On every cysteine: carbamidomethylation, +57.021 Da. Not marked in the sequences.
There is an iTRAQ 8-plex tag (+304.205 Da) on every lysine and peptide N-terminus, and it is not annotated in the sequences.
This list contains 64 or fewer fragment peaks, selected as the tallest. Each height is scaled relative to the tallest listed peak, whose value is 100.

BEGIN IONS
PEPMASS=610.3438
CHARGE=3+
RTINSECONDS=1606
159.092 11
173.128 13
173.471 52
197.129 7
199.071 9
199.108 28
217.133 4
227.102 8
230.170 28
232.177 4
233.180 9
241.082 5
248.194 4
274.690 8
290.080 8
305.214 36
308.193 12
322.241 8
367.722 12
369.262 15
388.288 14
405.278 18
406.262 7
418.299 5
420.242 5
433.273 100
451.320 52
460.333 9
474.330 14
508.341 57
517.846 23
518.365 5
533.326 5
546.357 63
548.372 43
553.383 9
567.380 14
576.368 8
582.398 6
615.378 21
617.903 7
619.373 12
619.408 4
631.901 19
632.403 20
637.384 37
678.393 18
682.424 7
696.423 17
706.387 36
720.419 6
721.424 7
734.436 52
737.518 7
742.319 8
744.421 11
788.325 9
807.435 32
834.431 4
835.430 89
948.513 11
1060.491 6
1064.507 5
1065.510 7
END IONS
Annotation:
- b1, 433.273
- b4, 835.430
- b2, 546.357
- y2, 508.341
- y1, 451.320
- y4, 734.436
- y3, 637.384
- b3, 706.387
- intact tag, 305.214
- a4, 807.435
- PE-CO internal, 199.108
- a3, 678.393
- a1, 405.278
- y3-H2O, 619.373
- y4^2+, 367.722
- b5, 948.513
- PE internal, 227.102
- CE internal, 290.080
- a2, 518.365
Shortlist: {"QLCEIFPEGK": 0.99}
Formula: C68[13C]14H133N19[15N]2O23S
Calculated mass: 1828.0014 Da
Precursor mass error: +4.4 ppm
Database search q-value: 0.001
Taxon: Saccharomyces cerevisiae
Order not shown by the fragments: none

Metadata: The sample material stems from Saccharomyces cerevisiae. Digestion: trypsin. Frag. method: HCD.